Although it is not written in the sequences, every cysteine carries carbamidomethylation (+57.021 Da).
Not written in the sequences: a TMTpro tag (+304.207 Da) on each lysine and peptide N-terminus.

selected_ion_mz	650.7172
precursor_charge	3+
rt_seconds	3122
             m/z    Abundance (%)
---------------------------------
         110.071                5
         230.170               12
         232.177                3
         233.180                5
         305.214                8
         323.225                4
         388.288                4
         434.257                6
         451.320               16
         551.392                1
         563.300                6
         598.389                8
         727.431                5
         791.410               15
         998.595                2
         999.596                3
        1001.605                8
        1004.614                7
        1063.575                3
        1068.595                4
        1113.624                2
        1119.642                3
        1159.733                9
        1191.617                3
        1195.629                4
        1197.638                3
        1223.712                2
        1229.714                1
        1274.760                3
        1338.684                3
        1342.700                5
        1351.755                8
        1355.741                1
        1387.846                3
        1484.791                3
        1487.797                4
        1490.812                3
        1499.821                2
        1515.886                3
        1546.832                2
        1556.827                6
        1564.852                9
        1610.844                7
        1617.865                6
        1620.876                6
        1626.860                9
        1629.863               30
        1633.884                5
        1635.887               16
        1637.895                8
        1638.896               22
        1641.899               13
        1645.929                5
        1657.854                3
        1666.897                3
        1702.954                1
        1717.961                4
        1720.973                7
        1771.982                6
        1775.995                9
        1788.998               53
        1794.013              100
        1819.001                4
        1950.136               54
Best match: EELDKEFK [90%]
Modified residues: only the fixed ones | Chemical formula: C70[13C]21H147N13[15N]6O26 | Bond coverage: 7 of 7 | Source protein: LSM family member 14B (Lsm14b, A0A0G2JZY0) | Organism: Rattus norvegicus | Order not shown by the fragments: none
Peak assignments: 305.21 -> intact tag; 434.26 -> b1; 451.32 -> y1; 563.30 -> b2; 598.39 -> y2; 727.43 -> y3; 791.41 -> b4; 1159.73 -> y4; 1223.71 -> b5; 1274.76 -> y5; 1387.85 -> y6; 1499.82 -> b7; 1950.14 -> parent

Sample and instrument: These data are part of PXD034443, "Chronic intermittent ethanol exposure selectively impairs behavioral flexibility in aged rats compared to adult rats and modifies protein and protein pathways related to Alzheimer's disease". The sample material stems from Rattus norvegicus. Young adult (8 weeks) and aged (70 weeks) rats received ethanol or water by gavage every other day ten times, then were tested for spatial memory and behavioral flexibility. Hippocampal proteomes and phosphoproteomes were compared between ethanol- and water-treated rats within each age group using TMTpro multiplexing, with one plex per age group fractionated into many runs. The proteins underwent trypsin digestion. Recorded on Q Exactive HF.